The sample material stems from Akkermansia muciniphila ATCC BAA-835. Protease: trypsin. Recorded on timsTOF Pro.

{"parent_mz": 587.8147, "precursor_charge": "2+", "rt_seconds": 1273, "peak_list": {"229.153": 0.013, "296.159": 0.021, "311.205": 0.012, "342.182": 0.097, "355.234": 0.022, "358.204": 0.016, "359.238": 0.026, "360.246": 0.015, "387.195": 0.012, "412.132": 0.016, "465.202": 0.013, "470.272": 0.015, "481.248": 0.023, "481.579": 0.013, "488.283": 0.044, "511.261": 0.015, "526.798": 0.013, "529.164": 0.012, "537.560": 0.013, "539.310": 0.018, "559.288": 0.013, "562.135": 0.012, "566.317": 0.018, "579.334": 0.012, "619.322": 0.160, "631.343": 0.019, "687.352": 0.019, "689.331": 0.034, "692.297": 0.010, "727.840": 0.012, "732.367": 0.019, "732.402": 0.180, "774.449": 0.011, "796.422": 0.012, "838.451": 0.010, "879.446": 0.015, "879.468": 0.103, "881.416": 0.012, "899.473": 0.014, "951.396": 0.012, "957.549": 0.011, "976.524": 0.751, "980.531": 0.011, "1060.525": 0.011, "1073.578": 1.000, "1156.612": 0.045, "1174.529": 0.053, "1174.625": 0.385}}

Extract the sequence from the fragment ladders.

A neutral mass of 1173.615 Da follows from the precursor at m/z 587.8147 with charge 2+.

Beginning at water plus a proton (19.018), read the y ions from the C-terminus:
y? 359.238: +340.220 = a stretch of undetermined residues
y? 488.283: +129.045 = E
y? 619.322: +131.039 = M
y? 732.402: +113.080 = L/I
y? 879.468: +147.066 = F
y? 976.524: +97.056 = P
y? 1073.578: +97.054 = P
Beyond the last y ion, up to the whole peptide (MH+): 101.04 = T

For the b series, read from the N-terminus and start from a proton (1.007):
b? 296.159: +295.152 = a stretch of undetermined residues
b? 687.352: +391.193 = a stretch of undetermined residues

Putting the steps together: TPPFLME<340.220>. This is not a full sequence. L = Leu or Ile.

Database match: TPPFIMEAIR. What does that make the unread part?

340.220: AIR, 340.222 by calculation
Total: 1173.622 Da calculated, 1173.615 Da from the precursor.

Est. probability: 99%
Marked peaks: y9 (1073.578); y8 (976.524); precursor (1174.625); y6 (732.402); y5 (619.322); y7 (879.468); internal PPF (342.182); y4 (488.283); internal PFIMEA (689.331); y3 (359.238); b3 (296.159); b6 (687.352); y4-H2O (470.272)